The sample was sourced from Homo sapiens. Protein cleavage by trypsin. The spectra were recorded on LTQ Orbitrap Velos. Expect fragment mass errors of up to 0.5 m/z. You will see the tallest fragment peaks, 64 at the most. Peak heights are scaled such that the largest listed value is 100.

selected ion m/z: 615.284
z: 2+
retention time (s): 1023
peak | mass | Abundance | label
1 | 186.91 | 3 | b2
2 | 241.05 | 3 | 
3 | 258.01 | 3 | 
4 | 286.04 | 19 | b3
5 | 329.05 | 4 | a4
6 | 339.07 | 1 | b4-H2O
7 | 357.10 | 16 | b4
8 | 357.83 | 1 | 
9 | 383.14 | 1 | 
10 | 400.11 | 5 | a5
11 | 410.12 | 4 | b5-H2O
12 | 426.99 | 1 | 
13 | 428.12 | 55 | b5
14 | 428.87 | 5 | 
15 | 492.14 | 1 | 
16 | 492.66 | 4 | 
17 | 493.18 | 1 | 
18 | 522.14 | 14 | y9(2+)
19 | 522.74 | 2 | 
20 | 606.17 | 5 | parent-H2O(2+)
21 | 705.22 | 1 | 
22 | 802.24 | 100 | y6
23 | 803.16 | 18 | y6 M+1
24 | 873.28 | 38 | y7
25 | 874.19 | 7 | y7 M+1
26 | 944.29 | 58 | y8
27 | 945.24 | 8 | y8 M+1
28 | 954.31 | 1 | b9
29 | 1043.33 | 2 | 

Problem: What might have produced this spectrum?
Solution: {"DAVAAPYCYTR": "very high"}